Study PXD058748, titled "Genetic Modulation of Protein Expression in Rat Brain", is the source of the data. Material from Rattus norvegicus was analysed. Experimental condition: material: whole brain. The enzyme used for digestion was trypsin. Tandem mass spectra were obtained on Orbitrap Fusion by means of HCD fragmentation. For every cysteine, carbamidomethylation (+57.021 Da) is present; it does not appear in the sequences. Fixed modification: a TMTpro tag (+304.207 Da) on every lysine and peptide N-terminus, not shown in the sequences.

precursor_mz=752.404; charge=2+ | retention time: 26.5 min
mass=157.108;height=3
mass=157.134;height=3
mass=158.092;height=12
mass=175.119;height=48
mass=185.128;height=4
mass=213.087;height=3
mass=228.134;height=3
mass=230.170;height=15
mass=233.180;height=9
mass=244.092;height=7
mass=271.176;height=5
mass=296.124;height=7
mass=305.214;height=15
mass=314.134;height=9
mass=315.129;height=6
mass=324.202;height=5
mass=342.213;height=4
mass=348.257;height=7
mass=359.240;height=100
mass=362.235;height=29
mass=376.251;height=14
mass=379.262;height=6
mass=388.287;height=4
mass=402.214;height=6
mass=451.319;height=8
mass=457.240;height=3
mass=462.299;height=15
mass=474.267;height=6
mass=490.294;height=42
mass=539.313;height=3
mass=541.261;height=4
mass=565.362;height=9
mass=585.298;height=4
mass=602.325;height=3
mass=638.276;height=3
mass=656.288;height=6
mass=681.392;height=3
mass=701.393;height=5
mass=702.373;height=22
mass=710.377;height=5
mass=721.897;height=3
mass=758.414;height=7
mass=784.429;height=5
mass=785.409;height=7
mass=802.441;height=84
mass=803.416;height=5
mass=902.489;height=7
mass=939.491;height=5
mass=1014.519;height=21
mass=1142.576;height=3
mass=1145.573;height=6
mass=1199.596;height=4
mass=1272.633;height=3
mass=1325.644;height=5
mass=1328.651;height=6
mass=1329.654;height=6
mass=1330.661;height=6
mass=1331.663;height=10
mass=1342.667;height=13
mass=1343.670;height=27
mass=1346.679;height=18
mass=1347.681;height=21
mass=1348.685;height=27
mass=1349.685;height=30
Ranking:
#1 GQPDTVQDALR: confident
PTMs: only the fixed ones | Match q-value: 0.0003 | Organism: Rattus norvegicus
Marked peaks: 157.108 = y1-H2O, 157.134 = AL-CO internal, 158.092 = y1-NH3, 175.119 = y1, 185.128 = AL internal, 213.087 = PD internal, 228.134 = VQ internal, 244.092 = QD internal, 271.176 = y2-NH3, 296.124 = PDT-H2O internal, 305.214 = cleaved tag, 314.134 = PDT internal, 315.129 = QDA internal, 342.213 = y3-NH3, 359.240 = y3, 362.235 = b1, 457.240 = y4-NH3, 462.299 = a2, 474.267 = y4, 490.294 = b2, 541.261 = PDTVQ internal, 585.298 = y5-NH3, 602.325 = y5, 656.288 = PDTVQD internal, 701.393 = y6, 702.373 = b4, 784.429 = y7-H2O, 785.409 = b5-H2O, 802.441 = y7, 803.416 = b5, 902.489 = b6, 1014.519 = y9, 1142.576 = y10, 1145.573 = b8